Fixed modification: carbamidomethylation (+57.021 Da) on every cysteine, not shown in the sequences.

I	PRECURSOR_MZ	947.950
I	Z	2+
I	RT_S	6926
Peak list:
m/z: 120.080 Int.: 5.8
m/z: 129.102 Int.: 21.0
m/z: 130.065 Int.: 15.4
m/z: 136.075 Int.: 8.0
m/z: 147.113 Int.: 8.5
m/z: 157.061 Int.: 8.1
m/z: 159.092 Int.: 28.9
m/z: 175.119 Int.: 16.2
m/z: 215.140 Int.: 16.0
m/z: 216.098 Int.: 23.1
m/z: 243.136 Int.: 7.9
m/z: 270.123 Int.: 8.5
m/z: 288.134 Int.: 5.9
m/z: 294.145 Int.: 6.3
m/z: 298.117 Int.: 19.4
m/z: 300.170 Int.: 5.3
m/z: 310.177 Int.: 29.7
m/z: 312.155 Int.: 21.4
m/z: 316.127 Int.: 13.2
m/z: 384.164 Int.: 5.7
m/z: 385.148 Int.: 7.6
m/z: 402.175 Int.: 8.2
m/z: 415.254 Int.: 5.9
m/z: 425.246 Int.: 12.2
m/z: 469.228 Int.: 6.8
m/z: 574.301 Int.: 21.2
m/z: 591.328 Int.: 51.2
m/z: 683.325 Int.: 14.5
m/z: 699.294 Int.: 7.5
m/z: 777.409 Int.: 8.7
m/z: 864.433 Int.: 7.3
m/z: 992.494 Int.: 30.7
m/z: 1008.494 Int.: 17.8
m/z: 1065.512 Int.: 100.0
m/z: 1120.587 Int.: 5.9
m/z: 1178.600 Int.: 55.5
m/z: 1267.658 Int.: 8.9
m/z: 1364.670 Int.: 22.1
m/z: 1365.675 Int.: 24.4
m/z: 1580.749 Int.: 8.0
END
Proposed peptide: EWSQWLGGSSWPGYVR - 0.99
Monoisotopic mass: 1893.8798 Da; Matched intensity: 65%; From protein: Heat shock protein beta-1 (HSPB1, P04792); Location: 41-56; Precursor neutral mass: 1893.885 Da; Order taken from the database: E1-W2, S3-Q4, G8-S9, P12-V15
Fragment assignments:
imm. Y: 136.075
imm. W: 159.092
y1: 175.119
internal SQ: 216.098
a2: 288.134
b2-H2O: 298.117
internal WL: 300.170
b2: 316.127
internal WSQ-H2O: 384.164
b3-H2O: 385.148
internal WSQ: 402.175
y5-NH3: 574.301
y5: 591.328
b5-H2O: 699.294
y6: 777.409
y7: 864.433
y9: 1008.494
y10: 1065.512
y11: 1178.600
y12: 1364.670
y12 iso1: 1365.675

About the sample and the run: The sample material stems from Homo sapiens. Recorded for this sample: strain: HCA2-hTert; material: primary fibroblasts; genotype: ATG5 knockout; treatment: heavy SILAC labeling (13C6 Arg, 13C6 Lys); time: 0 days of labeling; medium: SILAC MEM with 15% dialyzed FBS; setting: confluent quiescent culture. Fragmentation type: HCD.